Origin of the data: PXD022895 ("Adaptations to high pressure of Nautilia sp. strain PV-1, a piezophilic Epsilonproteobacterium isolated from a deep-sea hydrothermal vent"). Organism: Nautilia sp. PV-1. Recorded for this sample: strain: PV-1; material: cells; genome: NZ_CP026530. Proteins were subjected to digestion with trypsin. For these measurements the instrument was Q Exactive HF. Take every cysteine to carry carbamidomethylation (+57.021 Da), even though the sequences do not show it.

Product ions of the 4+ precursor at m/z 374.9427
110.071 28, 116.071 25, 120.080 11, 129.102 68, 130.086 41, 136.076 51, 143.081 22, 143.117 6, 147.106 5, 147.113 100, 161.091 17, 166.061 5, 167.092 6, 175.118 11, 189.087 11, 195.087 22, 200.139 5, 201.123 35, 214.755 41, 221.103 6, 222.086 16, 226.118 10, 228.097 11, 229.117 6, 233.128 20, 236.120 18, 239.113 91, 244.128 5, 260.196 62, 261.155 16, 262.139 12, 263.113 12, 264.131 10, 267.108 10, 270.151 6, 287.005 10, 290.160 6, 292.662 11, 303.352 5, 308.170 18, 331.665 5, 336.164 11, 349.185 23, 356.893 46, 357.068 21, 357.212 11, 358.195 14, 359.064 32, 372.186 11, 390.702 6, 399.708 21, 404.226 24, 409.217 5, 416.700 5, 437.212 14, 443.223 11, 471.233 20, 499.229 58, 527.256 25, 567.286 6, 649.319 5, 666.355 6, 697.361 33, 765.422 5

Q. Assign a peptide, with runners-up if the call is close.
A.
* THPYISTGLHENK, probability 99%

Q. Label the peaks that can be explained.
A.
110.071 → Imm-H
129.102 → y1-H2O
130.086 → y1-NH3
136.076 → Imm-Y
147.113 → y1
161.091 → internal-ST-CO
189.087 → internal-ST
201.123 → internal-IS
221.103 → b2-H2O
233.128 → y6+++
239.113 → b2
244.128 → y2-NH3
261.155 → y2
264.131 → y4++
267.108 → internal-HE
308.170 → a3
336.164 → b3
349.185 → y6++
372.186 → y3-H2O
390.702 → y7-H2O++
399.708 → y7++
409.217 → internal-TGLH
437.212 → internal-GLHE
443.223 → y8++
471.233 → a4
499.229 → b4
527.256 → y4
697.361 → y6

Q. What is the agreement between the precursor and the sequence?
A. The mass error is -0.2 ppm, as the calculated m/z is 374.9428.

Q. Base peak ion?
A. At m/z 147.113 the ion is y1, which denotes the last residue (K), charge 1+.

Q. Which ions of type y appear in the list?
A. y1, y2, y4, y6, y7 and y8.

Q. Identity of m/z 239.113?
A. The annotation at m/z 239.113 is b2, which stands for the first 2 residues (TH), charge 1+.